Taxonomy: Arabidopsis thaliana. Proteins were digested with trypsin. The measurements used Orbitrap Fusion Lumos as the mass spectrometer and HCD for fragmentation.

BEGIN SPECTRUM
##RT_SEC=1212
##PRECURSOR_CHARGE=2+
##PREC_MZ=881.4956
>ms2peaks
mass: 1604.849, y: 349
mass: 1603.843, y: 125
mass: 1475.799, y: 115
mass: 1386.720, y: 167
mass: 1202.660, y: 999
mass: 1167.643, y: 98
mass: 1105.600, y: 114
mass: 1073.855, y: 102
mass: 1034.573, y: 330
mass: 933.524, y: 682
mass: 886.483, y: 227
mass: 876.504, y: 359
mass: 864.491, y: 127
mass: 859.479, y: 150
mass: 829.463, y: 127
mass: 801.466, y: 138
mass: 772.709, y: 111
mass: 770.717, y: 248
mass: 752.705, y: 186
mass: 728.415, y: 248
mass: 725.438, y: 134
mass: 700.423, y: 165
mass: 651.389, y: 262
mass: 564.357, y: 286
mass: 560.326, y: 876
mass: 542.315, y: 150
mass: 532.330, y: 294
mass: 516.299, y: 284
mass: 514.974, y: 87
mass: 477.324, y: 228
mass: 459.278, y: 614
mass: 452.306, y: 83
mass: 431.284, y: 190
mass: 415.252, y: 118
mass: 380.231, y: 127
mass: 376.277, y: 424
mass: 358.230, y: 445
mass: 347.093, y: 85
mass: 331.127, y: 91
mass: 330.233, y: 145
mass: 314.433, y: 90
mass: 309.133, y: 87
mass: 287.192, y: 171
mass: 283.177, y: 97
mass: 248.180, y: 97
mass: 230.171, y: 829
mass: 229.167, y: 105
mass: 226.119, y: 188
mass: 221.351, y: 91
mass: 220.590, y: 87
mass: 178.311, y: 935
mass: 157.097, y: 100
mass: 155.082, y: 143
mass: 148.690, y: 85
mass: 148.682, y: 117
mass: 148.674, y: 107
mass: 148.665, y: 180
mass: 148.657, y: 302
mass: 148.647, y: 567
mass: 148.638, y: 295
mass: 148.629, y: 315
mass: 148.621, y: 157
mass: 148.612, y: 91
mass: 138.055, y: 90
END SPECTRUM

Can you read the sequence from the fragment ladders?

Charge 2+ and m/z 881.4956 put the neutral mass of the precursor at 1760.977 Da.

y series (read from the C-terminus; start 19.018, water plus a proton):
y1 376.277: +357.259 = K(+229.16)
y2 477.324: +101.047 = T
y3 564.357: +87.033 = S
y4 651.389: +87.032 = S
y6 876.504: +225.115 = a mass that would fit P + Q
y7 933.524: +57.020 = G
y8 1034.573: +101.049 = T
y9 1105.600: +71.027 = A
y10 1202.660: +97.060 = P
y 1475.799: +273.139 = a stretch of undetermined residues
Difference between MH+ and the last y ion: 286.18 = G with the terminal +229.16

b series, N-terminal end first, starting from the mass of a proton (1.007):
b1 287.192: +286.185 = G with the terminal +229.16
b2 358.230: +71.038 = A
b3 459.278: +101.048 = T
b4 560.326: +101.048 = T
b6 728.415: +168.089 = a mass that would fit A + P
b7 829.463: +101.048 = T
b8 886.483: +57.020 = G
b 1386.720: +500.237 = a stretch of undetermined residues
From the last b ion up to MH+ less water: 357.25 = K(+229.16)

Result: (+229.16)-GATTPATG[gap 225.115]SSTK(+229.16), incomplete where a mass is shown.

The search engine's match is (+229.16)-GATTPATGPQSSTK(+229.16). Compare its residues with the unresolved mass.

225.115 = PQ (calculated 225.111)
Its calculated mass is 1760.967 Da, and the precursor gives 1760.977.

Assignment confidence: 99%
Peaks accounted for: 155.082 (int GP); 226.119 (int PQ); 230.171 (cleaved tag); 287.192 (b1); 330.233 (a2); 358.230 (b2); 376.277 (y1); 431.284 (a3); 459.278 (b3); 477.324 (y2); 532.330 (a4); 542.315 (b4-H2O); 560.326 (b4); 564.357 (y3); 651.389 (y4); 700.423 (a6); 728.415 (b6); 801.466 (a7); 829.463 (b7); 859.479 (y6-NH3); 876.504 (y6); 886.483 (b8); 933.524 (y7); 1034.573 (y8); 1105.600 (y9); 1202.660 (y10); 1386.720 (b13); 1475.799 (y13)